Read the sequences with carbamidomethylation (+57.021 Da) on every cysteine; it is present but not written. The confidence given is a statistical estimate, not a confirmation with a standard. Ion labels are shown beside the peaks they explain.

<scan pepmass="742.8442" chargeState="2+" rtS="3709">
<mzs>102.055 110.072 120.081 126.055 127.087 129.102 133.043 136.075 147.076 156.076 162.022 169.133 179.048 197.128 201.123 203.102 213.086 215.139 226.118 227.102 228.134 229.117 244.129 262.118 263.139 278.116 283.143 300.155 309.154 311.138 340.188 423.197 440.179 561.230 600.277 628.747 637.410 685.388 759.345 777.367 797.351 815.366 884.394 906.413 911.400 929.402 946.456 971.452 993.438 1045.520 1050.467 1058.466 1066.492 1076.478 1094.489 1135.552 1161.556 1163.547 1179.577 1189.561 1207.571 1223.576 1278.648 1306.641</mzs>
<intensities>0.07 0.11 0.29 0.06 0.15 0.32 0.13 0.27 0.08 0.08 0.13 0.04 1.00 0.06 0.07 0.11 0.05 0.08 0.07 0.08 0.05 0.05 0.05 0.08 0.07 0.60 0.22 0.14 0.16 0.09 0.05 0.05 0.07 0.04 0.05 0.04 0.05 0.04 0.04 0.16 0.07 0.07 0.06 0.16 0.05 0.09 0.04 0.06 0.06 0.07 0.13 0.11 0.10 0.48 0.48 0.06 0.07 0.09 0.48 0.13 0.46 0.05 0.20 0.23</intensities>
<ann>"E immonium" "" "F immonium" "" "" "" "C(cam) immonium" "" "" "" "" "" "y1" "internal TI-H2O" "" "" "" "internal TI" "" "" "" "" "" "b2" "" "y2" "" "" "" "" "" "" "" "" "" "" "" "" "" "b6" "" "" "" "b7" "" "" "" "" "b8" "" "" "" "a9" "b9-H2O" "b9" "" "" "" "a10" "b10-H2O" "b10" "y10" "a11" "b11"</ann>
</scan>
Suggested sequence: FNPRFDESTIVC [99%]
Molecular formula: C65H97N17O21S; Monoisotopic mass: 1483.6766 Da; Precursor error: -1.8 ppm; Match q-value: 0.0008; Measured neutral mass: 1483.674 Da; Residues the ladder does not order: F1-N2, P3-D6

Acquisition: The analysed material came from Mus musculus. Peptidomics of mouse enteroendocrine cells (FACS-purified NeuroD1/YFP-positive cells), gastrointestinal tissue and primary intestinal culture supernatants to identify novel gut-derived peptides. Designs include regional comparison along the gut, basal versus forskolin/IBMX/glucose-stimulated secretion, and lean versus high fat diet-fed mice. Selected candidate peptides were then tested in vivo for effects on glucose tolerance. Data were acquired on peptides that had not been treated with a protease. Tandem mass spectra were obtained on Q Exactive.